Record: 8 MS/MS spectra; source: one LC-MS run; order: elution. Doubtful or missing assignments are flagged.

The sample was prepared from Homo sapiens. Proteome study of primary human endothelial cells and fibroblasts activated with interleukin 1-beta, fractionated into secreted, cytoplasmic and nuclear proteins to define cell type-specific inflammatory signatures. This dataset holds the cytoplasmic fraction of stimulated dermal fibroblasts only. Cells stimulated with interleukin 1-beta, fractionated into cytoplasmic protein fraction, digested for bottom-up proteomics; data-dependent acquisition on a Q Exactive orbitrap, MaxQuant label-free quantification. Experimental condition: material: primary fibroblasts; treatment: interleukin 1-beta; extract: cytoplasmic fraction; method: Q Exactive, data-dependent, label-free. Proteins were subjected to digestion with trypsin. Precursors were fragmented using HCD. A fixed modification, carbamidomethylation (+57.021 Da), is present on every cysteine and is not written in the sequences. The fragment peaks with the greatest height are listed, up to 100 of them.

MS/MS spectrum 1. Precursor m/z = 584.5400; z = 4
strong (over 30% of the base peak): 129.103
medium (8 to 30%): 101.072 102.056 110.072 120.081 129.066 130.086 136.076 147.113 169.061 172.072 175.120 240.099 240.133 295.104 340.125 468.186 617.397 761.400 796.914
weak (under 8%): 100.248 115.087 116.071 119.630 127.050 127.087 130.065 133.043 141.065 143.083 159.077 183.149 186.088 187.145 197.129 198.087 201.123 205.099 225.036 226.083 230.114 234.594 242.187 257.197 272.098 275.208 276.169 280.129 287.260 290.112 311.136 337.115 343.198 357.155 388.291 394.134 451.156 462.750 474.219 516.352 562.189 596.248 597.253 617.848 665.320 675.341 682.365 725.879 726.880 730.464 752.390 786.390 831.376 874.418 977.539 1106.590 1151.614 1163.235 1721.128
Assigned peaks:
y(1) +K: 147.113
y(2) +K: 275.208
y(3) +L: 388.291
y(4) +Q: 516.352
y(5) +T: 617.397
y(8) +SCI: 977.539
y(9) +E: 1106.590
y(10)++ +K: 617.848
y(11)++ +E: 682.365
y(12)++ +S: 725.879
y(13)++ +A: 761.400
y(14)++ +A: 796.914
y(1)-H2O: 129.103
y(1)-NH3: 130.086
y(2)-H2O: 257.197
y(13)-H2O++: 752.390
b(2)-H2O: 169.061
b(3)-H2O: 226.083
b(4)-H2O: 340.125
b(5)-H2O: 468.186
b(6)-H2O: 596.248
a(1): 102.056
a(2): 159.077
internal AAS: 230.114
internal ITQ: 343.198
internal SEKE: 474.219
immonium Q: 101.072
immonium C(cam): 133.043
b(6)-H2O iso1: 597.253
Candidate peptides:
1) EGGNQQQAASEKESCITQLKK picked at isotope +1 (prob. 90%)
Calculated mass: 2333.1281 Da
Intensity explained: 54%
Protein match: Golgin subfamily A member 4 (GOLGA4, Q13439)
Protein positions: 1326-1346
Taxon: Homo sapiens
Measured neutral mass: 2334.131 Da (M+1 peak)

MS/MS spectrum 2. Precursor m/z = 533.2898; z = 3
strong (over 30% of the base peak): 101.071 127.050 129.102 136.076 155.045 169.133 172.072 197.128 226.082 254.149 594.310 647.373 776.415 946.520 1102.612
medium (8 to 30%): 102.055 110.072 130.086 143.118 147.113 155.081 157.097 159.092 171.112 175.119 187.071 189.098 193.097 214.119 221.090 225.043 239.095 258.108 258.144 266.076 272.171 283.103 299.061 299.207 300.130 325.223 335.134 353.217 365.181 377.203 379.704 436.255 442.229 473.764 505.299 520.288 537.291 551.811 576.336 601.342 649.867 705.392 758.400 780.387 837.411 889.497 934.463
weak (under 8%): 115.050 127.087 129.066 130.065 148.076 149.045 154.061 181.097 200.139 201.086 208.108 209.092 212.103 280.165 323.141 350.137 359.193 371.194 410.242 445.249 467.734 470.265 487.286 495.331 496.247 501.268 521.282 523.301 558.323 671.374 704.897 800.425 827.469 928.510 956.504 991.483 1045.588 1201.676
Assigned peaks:
y(1) +K: 147.113
y(3) +TE: 377.203
y(4) +K: 505.299
y(5) +A: 576.336
y(6) +A: 647.373
y(7) +E: 776.415
y(8) +L: 889.497
y(8)++: 445.249
y(9) +G: 946.520
y(9)++: 473.764
y(10) +V: 1045.588
y(10)++: 523.301
y(11) +G: 1102.612
y(11)++: 551.811
y(12) +V: 1201.676
y(12)++: 601.342
y(13)++ +P: 649.867
b(2) +GN: 172.072
b(3) +Q: 300.130
b(5) +PV: 496.247
y(1)-H2O: 129.102
y(1)-NH3: 130.086
y(2)-H2O: 258.144
y(3)-H2O: 359.193
y(4)-H2O: 487.286
y(5)-H2O: 558.323
y(7)-H2O: 758.400
y(7)-H2O++: 379.704
y(9)-H2O: 928.510
y(14)-H2O++: 704.897
y(14)-NH3++: 705.392
b(2)-H2O: 154.061
b(2)-NH3: 155.045
b(3)-NH3: 283.103
b(10)-NH3: 934.463
internal GVG: 214.119
internal PVG: 254.149
internal PVGV: 353.217
internal GLEA: 371.194
internal PVGVG: 410.242
immonium Q: 101.071
immonium E: 102.055
Candidate peptides:
1) GNQPVGVGLEAAKTEK (prob. 99%)
Calculated mass: 1596.8471 Da
Intensity explained: 49%
Protein match: Thrombospondin-2 (THBS2, P35442)
Protein positions: 628-643
Taxon: Homo sapiens
Measured neutral mass: 1596.848 Da

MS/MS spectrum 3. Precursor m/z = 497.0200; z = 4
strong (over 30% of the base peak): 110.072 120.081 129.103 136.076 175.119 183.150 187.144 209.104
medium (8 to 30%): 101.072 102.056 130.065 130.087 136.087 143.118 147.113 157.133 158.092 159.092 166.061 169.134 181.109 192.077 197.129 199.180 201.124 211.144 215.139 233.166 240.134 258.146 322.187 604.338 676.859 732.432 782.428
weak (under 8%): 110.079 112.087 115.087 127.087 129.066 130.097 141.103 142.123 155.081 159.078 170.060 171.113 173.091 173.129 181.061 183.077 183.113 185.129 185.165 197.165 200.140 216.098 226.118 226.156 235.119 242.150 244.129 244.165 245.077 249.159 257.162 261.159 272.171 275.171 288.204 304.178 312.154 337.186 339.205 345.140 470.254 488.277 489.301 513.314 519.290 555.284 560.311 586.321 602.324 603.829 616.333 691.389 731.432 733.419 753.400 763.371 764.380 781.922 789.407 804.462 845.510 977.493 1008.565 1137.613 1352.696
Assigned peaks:
y(1) +K: 147.113
y(2) +Q: 275.171
y(4) +TL: 489.301
y(5) +D: 604.338
y(6) +K: 732.432
y(7) +L: 845.510
y(8) +Y: 1008.565
y(9) +E: 1137.613
y(11) +SQ: 1352.696
y(11)++: 676.859
y(13)++ +PI: 781.922
b(2) +TL: 215.139
b(9): 977.493
b(12)++ +YLK: 691.389
y(1)-H2O: 129.103
y(1)-NH3: 130.087
y(2)-H2O: 257.162
y(2)-NH3: 258.146
y(5)-H2O: 586.321
y(9)-H2O++: 560.311
b(2)-H2O: 197.129
a(2): 187.144
internal LAH: 322.187
internal SQE: 345.140
immonium Q: 101.072
immonium E: 102.056
immonium H: 110.072
immonium Y: 136.076
y(13)++ iso1: 782.428
Candidate peptides:
1) TLAHPISQEYLKDTLQK (prob. 90%)
Calculated mass: 1984.0629 Da
Intensity explained: 47%
Protein match: Conserved oligomeric Golgi complex subunit 1 (COG1, Q8WTW3)
Protein positions: 337-353
Taxon: Homo sapiens
Measured neutral mass: 1984.051 Da

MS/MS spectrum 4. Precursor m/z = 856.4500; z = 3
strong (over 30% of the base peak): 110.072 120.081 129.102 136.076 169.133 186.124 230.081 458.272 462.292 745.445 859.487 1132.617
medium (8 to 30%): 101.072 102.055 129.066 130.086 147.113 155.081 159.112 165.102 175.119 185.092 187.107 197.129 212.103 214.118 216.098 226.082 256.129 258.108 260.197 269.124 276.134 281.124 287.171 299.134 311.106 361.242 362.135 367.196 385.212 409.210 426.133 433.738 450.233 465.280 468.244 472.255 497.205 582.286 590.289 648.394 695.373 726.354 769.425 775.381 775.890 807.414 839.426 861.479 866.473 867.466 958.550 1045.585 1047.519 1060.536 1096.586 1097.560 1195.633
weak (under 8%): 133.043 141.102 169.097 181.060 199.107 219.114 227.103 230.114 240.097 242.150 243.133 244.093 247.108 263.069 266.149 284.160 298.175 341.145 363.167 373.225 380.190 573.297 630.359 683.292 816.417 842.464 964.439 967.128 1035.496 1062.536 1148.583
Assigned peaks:
y(1) +K: 147.113
y(2) +I: 260.197
y(3) +T: 361.242
y(4) +T: 462.292
y(6) +SV: 648.394
y(7) +P: 745.445
y(7)++: 373.225
y(8) +N: 859.487
y(9) +V: 958.550
y(10) +S: 1045.585
y(11) +S: 1132.617
b(2) +GK: 186.124
b(3) +T: 287.171
b(5)++ +PV: 242.150
b(6) +F: 630.359
b(10): 1060.536
y(1)-H2O: 129.102
y(1)-NH3: 130.086
y(8)-NH3: 842.464
b(2)-NH3: 169.097
b(4)-NH3: 367.196
b(5)-H2O: 465.280
internal PSV-H2O: 266.149
internal NPS-H2O: 281.124
internal PSV: 284.160
internal TPV: 298.175
internal NPS: 299.134
internal FQS: 363.167
internal PVFQ: 472.255
immonium Q: 101.072
immonium F: 120.081
Candidate peptides:
1) GKTPVFQSSQTSSVSSVNPSVTTIK picked at isotope +1 (prob. 90%)
Calculated mass: 2565.3286 Da
Intensity explained: 41%
Protein match: Golgin subfamily A member 5 (GOLGA5, Q8TBA6)
Protein positions: 145-169
Taxon: Homo sapiens
Measured neutral mass: 2566.328 Da (M+1 peak)

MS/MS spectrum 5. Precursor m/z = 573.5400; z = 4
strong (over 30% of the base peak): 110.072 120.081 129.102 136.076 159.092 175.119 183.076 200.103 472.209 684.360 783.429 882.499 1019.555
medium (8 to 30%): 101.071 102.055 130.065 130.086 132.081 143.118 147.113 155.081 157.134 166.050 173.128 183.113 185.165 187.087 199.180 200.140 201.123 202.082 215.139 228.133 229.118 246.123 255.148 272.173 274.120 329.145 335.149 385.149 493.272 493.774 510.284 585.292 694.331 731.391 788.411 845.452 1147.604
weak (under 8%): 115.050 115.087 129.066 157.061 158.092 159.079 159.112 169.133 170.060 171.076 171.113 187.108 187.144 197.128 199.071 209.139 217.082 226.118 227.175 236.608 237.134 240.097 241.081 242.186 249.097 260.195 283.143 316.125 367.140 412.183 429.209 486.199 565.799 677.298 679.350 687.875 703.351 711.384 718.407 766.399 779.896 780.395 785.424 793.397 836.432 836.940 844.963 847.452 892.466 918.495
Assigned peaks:
y(1) +R: 175.119
y(2) +C: 335.149
y(3) +H: 472.209
y(3)++: 236.608
y(4) +I: 585.292
y(5) +V: 684.360
y(6) +V: 783.429
y(7) +V: 882.499
y(8) +H: 1019.555
y(8)++: 510.284
y(9) +Q: 1147.604
y(11)++ +NL: 687.875
y(12)++ +S: 731.391
y(14)++ +LN[Deamidated]: 845.452
b(2) +AQ: 200.103
b(3) +E: 329.145
y(1)-NH3: 158.092
y(6)-NH3: 766.399
y(9)-NH3++: 565.799
y(13)-H2O++: 779.896
y(13)-NH3++: 780.395
y(14)-NH3++: 836.940
b(2)-NH3: 183.076
internal ES-H2O: 199.071
internal NL-CO: 200.140
internal LN[Deamidated]-CO: 201.123
internal SN: 202.082
internal HV-CO: 209.139
internal ES: 217.082
internal NL: 228.133
internal LN[Deamidated]: 229.118
internal HV: 237.134
internal SW-CO: 246.123
internal SW: 274.120
immonium Q: 101.071
immonium E: 102.055
immonium H: 110.072
immonium W: 159.092
Candidate peptides:
1) AQESWLN[Deamidated]SNLQHVVVIHCR (prob. 65%)
2) AQESWLNSNLQHVVVIHCR picked at isotope +1 (prob. 35%)
Protein match: Tensin-3 (TNS3, Q68CZ2)
Protein positions: 90-108
Taxon: Homo sapiens
Measured neutral mass: 2290.131 Da

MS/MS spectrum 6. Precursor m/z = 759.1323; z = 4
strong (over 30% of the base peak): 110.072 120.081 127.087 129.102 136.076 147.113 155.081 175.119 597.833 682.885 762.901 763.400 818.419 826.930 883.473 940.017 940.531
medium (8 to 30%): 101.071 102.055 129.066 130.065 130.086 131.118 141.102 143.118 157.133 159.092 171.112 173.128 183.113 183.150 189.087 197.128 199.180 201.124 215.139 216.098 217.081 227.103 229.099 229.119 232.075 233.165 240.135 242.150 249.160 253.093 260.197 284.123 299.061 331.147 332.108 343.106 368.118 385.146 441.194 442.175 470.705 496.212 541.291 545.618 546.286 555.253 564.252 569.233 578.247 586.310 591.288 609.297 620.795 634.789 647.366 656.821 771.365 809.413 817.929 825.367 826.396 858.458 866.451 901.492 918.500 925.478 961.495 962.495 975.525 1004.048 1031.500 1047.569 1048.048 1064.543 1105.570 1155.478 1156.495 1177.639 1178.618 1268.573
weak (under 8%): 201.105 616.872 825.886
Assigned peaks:
y(1) +R: 175.119
y(8): 918.500
y(9)++ +Y: 541.291
y(10)++ +L: 597.833
y(11)++ +V: 647.366
y(12)++ +A: 682.885
y(13)++ +C: 762.901
y(14)++ +Q: 826.930
y(15)++ +I: 883.473
y(16)++ +L: 940.017
y(17)++ +A: 975.525
y(18)++ +G: 1004.048
y(19)++ +S: 1047.569
b(2) +HD: 253.093
b(3) +D: 368.118
b(4) +K: 496.212
b(5) +L: 609.297
b(7) +SE: 825.367
b(8)++ +D: 470.705
b(11) +SGA: 1155.478
b(11)++: 578.247
b(12) +L: 1268.573
b(12)++: 634.789
y(5)-NH3: 586.310
y(8)-NH3: 901.492
y(9)-NH3: 1064.543
y(10)-NH3: 1177.639
y(14)-H2O++: 817.929
y(14)-NH3++: 818.419
b(5)-H2O: 591.288
b(11)-H2O++: 569.233
internal GA: 129.066
internal AV-CO: 143.118
internal AV: 171.112
internal LS-CO: 173.128
internal LS-H2O: 183.113
internal SE-CO: 189.087
internal TI-H2O: 197.128
internal LS: 201.124
internal TI: 215.139
internal SGA: 216.098
internal SE: 217.081
internal CA: 232.075
internal IQ: 242.150
internal SED: 332.108
immonium Q: 101.071
immonium E: 102.055
immonium H: 110.072
immonium Y: 136.076
y(13)++ iso1: 763.400
Candidate peptides:
1) HDDKLSEDSGALIQCAVLYTTISGQRR (prob. 99%)
Calculated mass: 3032.4985 Da
Intensity explained: 62%
Protein match: Protein transport protein Sec24D (SEC24D, O94855)
Protein positions: 733-759
Taxon: Homo sapiens
Measured neutral mass: 3032.500 Da

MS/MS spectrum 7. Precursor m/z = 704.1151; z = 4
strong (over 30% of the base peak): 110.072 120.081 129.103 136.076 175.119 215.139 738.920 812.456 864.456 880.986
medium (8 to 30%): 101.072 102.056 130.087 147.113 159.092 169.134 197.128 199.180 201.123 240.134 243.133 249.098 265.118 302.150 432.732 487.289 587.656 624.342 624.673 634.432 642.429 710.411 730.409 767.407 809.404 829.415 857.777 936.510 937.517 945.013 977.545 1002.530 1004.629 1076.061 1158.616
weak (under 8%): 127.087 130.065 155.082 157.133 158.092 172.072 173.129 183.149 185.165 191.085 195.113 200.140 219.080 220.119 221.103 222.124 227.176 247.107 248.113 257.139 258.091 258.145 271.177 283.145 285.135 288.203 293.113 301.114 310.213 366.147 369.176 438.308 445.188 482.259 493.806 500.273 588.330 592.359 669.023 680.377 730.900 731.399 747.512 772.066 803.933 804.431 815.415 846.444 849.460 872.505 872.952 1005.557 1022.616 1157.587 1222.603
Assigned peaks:
y(1) +R: 175.119
y(2) +I: 288.203
y(5) +QLI: 642.429
y(11)++: 710.411
y(12)++ +G: 738.920
y(13)++ +F: 812.456
y(14)++ +H: 880.986
y(14)+++: 587.656
y(15)++ +Q: 945.013
y(16)++ +D: 1002.530
y(17)++ +F: 1076.061
y(18)++ +Y: 1157.587
y(18)+++: 772.066
y(20)+++ +KE: 857.777
b(2) +LE: 243.133
b(4) +KE: 500.273
y(1)-NH3: 158.092
y(2)-NH3: 271.177
y(12)-NH3++: 730.409
y(13)-NH3++: 803.933
y(15)-NH3++: 936.510
b(4)-H2O: 482.259
a(2): 215.139
internal GP-CO: 127.087
internal GP: 155.082
internal LI-CO: 199.180
internal LI: 227.176
internal EK-H2O: 240.134
internal HF-CO: 257.139
internal EK: 258.145
internal EY-CO: 265.118
internal HF: 285.135
internal EY: 293.113
internal FGP: 302.150
immonium Q: 101.072
immonium E: 102.056
immonium H: 110.072
immonium F: 120.081
immonium Y: 136.076
y(13)-NH3++ iso1: 804.431
Candidate peptides:
1) LEKEYFDQHFGPFFRTEQLIIR (prob. 99%)
Calculated mass: 2812.4337 Da
Intensity explained: 54%
Protein match: NPC intracellular cholesterol transporter 1 (NPC1, O15118)
Protein positions: 390-411
Taxon: Homo sapiens
Measured neutral mass: 2812.431 Da

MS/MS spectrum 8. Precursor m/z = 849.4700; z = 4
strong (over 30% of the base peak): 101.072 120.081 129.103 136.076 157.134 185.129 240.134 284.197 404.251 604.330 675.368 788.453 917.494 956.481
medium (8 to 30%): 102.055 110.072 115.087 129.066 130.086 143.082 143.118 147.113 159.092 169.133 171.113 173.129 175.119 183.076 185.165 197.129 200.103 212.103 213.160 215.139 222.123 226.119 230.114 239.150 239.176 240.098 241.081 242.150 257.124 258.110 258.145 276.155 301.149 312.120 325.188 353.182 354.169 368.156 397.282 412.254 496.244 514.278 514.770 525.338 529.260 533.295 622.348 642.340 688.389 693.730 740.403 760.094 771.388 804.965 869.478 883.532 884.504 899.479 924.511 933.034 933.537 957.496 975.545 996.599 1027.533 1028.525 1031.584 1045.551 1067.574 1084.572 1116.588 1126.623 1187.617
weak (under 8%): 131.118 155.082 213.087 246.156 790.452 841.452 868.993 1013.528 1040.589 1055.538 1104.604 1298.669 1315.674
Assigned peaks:
y(1) +K: 147.113
y(2) +E: 276.155
y(3) +K: 404.251
y(4) +E: 533.295
y(5) +A: 604.330
y(6) +A: 675.368
y(7) +L: 788.453
y(8) +E: 917.494
y(9) +Q: 1045.551
y(10) +A: 1116.588
y(11) +A: 1187.617
y(12) +Q: 1315.674
y(17)++: 957.496
b(2) +IA: 185.129
b(3) +V: 284.197
b(4) +L: 397.282
b(5) +Q: 525.338
b(8) +KTE: 883.532
b(9) +L: 996.599
b(14)++: 804.965
b(15)++ +Q: 868.993
b(16)++ +Q: 933.034
b(16)+++: 622.348
b(18)+++ +LT: 693.730
b(20)+++ +QA: 760.094
b(23)+++ +AQE: 869.478
y(1)-H2O: 129.103
y(1)-NH3: 130.086
y(2)-H2O: 258.145
y(8)-H2O: 899.479
y(9)-H2O: 1027.533
y(9)-NH3: 1028.525
y(9)-H2O++: 514.278
y(9)-NH3++: 514.770
y(12)-NH3: 1298.669
b(16)-NH3++: 924.511
b(18)-NH3++: 1031.584
a(2): 157.134
internal AA-CO: 115.087
internal AA: 143.082
internal AV-CO: 143.118
internal AV: 171.113
internal VL-CO: 185.165
internal LT-H2O: 197.129
internal QA: 200.103
internal TQ-H2O: 212.103
internal VL: 213.160
internal LT: 215.139
internal TQ: 230.114
internal QE-H2O: 240.098
internal LQ: 242.150
internal QQ: 257.124
internal QE: 258.110
internal TQA: 301.149
internal AVLQ: 412.254
immonium Q: 101.072
immonium E: 102.055
b(16)++ iso1: 933.537
Candidate peptides:
1) IAVLQKTELENKLQQQLTQAAQELAAEKEK picked at isotope +1 (prob. 90%)
Calculated mass: 3392.8515 Da
Intensity explained: 71%
Protein match: Early endosome antigen 1 (EEA1, Q15075)
Protein positions: 984-1013
Taxon: Homo sapiens
Measured neutral mass: 3393.851 Da (M+1 peak)